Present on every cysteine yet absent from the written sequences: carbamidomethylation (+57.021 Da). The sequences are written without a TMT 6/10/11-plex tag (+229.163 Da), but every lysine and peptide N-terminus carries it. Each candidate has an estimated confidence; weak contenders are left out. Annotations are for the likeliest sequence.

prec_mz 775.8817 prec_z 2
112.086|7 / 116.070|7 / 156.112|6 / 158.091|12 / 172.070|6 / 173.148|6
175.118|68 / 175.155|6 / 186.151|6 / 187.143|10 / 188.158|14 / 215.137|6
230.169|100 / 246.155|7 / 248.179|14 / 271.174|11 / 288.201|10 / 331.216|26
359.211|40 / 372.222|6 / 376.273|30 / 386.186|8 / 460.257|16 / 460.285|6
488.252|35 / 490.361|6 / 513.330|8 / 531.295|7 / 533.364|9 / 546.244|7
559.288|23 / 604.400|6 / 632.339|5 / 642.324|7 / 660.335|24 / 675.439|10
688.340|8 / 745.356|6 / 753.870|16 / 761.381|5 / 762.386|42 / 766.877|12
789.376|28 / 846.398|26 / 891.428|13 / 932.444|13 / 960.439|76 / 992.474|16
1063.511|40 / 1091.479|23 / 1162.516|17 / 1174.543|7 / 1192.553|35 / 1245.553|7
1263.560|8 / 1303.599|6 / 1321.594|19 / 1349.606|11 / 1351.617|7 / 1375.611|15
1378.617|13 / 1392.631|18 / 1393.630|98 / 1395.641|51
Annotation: 112.086 (imm(R-NH3)) | 158.091 (y1-NH3) | 172.070 (internal GN) | 175.118 (y1) | 187.143 (internal TL-CO) | 215.137 (internal TL) | 230.169 (cleaved tag) | 271.174 (y2-NH3) | 288.201 (y2) | 331.216 (a1) | 359.211 (b1) | 372.222 (y3-NH3) | 460.257 (a2) | 460.285 (y4) | 488.252 (b2) | 531.295 (a3) | 559.288 (b3) | 632.339 (a4) | 642.324 (b4-H2O) | 660.335 (b4) | 688.340 (y6-NH3) | 745.356 (y7-NH3) | 761.381 (a5) | 762.386 (y7) | 766.877 (precursor-H2O++) | 789.376 (b5) | 846.398 (b6) | 891.428 (y8) | 932.444 (a7) | 960.439 (b7) | 992.474 (y9) | 1063.511 (y10) | 1091.479 (b8) | 1162.516 (b9) | 1174.543 (y11-H2O) | 1192.553 (y11) | 1245.553 (b10-H2O) | 1263.560 (b10)
Sequence: EEATEGNMATLR
ID confidence: 99%
Modified residues: only the fixed ones; Molecular formula: C60[13C]4H108N17[15N]O24S; Monoisotopic mass: 1549.7609 Da; Error: -7.8 ppm; Precursor neutral mass: 1549.749 Da; Stretches of unproven order: none

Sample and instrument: Protease used: trypsin. For these spectra the fragmentation method was HCD.